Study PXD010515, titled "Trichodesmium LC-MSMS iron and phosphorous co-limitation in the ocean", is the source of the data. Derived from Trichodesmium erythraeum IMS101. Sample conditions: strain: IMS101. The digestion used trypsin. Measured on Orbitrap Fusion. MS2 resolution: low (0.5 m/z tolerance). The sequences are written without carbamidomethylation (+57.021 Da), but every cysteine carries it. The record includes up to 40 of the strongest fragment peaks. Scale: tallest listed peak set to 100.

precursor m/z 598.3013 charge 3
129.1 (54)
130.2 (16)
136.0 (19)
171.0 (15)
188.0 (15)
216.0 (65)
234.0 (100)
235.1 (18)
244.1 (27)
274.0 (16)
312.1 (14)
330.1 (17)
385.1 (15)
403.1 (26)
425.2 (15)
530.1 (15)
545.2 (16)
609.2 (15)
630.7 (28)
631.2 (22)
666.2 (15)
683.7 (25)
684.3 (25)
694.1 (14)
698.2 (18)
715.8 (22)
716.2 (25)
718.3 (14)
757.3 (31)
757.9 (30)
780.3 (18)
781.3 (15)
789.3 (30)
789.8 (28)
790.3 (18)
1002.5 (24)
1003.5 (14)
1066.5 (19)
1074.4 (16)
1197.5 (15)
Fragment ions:
y2 +SK: 234.0
y5 +M[Oxidation]LD: 609.2
y9: 1066.5
y11^2+ +GH: 630.7
y13^2+ +GI: 716.2
y14^2+ +F: 789.3
b2 +TN: 216.0
b12^2+: 666.2
b14^2+ +LD: 780.3
y1-H2O: 129.1
b4-NH3: 403.1
a2: 188.0
Peptide call: TNFGIGHSIKEM[Oxidation]LDSK (high)
Molecular formula: C77H125N21O26S
Mass error: -0.3 ppm
Intensity explained: 43%
Bonds covered: 7 of 15
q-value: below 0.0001
Taxon: Trichodesmium erythraeum
Neutral mass: 1791.882 Da
Residues whose order the peaks leave open: T1-N2, G4-I5, G6-H7, S8-E11, L13-D14, S15-K16